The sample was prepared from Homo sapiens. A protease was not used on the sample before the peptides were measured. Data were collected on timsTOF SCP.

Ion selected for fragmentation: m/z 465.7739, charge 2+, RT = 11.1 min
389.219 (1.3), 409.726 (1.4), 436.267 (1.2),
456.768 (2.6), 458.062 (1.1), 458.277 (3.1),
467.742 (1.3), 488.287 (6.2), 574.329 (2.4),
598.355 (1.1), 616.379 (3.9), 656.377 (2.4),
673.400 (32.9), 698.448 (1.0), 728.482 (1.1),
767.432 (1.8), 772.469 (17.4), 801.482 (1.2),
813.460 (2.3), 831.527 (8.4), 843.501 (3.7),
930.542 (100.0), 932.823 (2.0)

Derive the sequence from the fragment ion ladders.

The precursor, m/z 465.7739 with charge state 2+, has neutral mass 929.533 Da.

In the y series, reading runs from the C-terminus and begins at water plus a proton (19.018):
y 389.219: +370.201 = residues not identified by this step
y 488.287: +99.068 = V
y 616.379: +128.092 = K
y 673.400: +57.021 = G
y 772.469: +99.069 = V
y 843.501: +71.032 = A
From the last y ion to the whole peptide (MH+): 87.04 = S

b fragments, read from the N-terminus, starting with one proton (1.007):
b 698.448: +697.441 = residues not identified by this step
b 813.460: +115.012 = D
Remainder from the last b ion to MH+ minus water: 99.07 = V

Across the two ladders, b 698.448 to the complement of y 389.219: 156.12 = R

The matching peptide is SAVGKVRDV; 929.529 Da is its calculated mass.

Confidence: very high
Marked peaks:
930.542	p
673.400	y6
772.469	y7
488.287	y4
616.379	y5
843.501	y8
456.768	p-H2O++
656.377	y6-NH3
813.460	b8
389.219	y3
598.355	y5-H2O
698.448	b7